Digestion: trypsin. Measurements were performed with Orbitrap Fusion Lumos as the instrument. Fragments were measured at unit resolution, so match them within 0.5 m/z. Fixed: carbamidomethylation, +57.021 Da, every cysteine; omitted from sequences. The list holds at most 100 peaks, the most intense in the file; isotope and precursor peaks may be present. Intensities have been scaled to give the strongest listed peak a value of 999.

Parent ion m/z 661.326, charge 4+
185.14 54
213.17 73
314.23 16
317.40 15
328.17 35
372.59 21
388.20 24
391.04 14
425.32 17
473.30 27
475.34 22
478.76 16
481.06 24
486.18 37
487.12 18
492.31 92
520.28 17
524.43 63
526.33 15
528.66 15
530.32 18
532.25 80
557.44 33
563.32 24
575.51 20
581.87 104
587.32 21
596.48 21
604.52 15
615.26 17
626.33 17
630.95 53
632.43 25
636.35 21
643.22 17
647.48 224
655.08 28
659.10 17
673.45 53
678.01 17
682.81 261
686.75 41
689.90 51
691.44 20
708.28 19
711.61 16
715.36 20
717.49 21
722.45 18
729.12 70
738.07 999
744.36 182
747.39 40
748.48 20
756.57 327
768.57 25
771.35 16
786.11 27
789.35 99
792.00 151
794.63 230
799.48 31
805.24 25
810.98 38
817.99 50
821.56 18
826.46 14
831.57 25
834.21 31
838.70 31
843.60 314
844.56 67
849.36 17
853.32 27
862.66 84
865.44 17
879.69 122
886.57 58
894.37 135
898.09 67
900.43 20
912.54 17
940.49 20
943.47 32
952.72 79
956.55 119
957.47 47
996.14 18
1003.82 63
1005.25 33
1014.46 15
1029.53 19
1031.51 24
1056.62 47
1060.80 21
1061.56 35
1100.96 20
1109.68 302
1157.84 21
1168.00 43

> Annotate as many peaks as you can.
ion	m/z
y(14)++	738.07
y(16)++ or y(24)+++	843.60
y(21)++	1109.68
y(15)++	794.63
y(7)	647.48
y(17)++	879.69
b(9)	956.55
y(14)+++	492.31
y(6)	532.25
b(2)	213.17
a(2)	185.14
b(9) iso1	957.47
y(4)	388.20
y(5)	475.34
y(12)++	596.48

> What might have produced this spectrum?
LVPDPDTFAVLPWRSDGEDGSAAAR [0.99]

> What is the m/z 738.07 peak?
m/z 738.07 is due to y(14)++, that is, the last 14 residues (PWRSDGEDGSAAAR), charge 2+.

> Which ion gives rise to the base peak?
That's y(14)++ at m/z 738.07, in other words the last 14 residues (PWRSDGEDGSAAAR), charge 2+.